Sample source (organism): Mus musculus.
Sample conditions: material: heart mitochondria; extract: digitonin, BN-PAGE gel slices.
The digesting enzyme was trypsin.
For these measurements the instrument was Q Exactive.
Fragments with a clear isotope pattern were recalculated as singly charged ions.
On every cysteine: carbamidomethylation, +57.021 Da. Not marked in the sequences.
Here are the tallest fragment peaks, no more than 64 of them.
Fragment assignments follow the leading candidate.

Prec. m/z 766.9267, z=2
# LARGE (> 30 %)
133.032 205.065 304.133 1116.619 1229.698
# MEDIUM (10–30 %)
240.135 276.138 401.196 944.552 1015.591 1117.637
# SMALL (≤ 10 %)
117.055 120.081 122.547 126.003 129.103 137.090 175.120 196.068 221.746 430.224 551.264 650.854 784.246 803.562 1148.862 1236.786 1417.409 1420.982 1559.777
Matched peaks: 175.120 -> y1 +R, 944.552 -> y10, 1015.591 -> y11 +A, 205.065 -> b2 +M[Oxidation]G, 304.133 -> b3 +V, 240.135 -> b3-64, 276.138 -> a3
Proposed sequence: M[Oxidation]GVITASGLAGLLSAR - 90%
Mods: oxidation on M1
Precursor error: -0.2 ppm
Matched intensity: 52%
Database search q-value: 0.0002
Source protein: MICOS complex subunit Mic27 (Apool, Q78IK4)
Organism: Mus musculus